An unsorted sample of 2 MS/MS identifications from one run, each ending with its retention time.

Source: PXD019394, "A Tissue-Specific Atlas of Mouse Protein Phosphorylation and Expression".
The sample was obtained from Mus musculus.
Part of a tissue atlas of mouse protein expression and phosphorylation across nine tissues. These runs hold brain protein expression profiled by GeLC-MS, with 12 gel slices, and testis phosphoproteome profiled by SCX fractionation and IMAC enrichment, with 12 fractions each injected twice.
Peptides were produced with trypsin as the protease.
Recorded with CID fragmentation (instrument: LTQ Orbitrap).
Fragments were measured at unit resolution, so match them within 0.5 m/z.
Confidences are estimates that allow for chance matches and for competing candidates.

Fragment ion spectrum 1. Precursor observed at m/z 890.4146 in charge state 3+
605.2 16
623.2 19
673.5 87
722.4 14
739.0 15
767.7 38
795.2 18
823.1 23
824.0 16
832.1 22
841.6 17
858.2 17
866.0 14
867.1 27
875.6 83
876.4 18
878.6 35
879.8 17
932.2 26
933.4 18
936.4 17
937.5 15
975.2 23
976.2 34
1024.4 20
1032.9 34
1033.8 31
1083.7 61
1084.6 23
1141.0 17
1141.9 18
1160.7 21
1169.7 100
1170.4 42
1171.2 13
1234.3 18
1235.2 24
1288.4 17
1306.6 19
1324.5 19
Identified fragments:
623.2 y5
722.4 y6
936.4 y8
673.5 y12^2
739.0 y13^2
767.7 y14^2
832.1 y15^2
875.6 y16^2
932.2 y17^2
1032.9 y19^2
1083.7 y20^2
1141.0 y21^2
1169.7 y22^2
1234.3 y23^2
605.2 b6
1324.5 b13
823.1 y15-H2O^2 or y23^3
1160.7 y10-NH3 or y22-H2O^2
Peptide: DSEGDTDSISEGMPAKLDVVNAYQK 0.99
Elution time: 46.1 minutes

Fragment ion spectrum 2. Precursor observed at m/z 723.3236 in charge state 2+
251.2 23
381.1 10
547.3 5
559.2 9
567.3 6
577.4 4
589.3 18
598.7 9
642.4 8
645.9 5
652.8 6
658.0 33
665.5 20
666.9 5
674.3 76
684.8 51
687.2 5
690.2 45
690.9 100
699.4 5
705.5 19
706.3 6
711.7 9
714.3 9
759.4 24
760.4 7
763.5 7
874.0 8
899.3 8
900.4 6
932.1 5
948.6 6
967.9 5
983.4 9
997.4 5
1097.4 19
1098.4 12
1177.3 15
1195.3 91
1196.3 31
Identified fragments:
547.3 y5
759.4 y7
983.4 y9
1098.4 y10
1195.3 y11
598.7 y11^2
666.9 y12^2
251.2 b2
687.2 b6
899.3 b8
1097.4 y11-H3PO4
589.3 b6-H3PO4 or y11-H2O^2
674.3 precursor-H3PO4^2
714.3 precursor-H2O^2
760.4 y7 isotope
900.4 b8 isotope
1196.3 y11 isotope
Peptide: LHPDGS(ph)PDTAVEK 0.90
Elution time: 26.8 minutes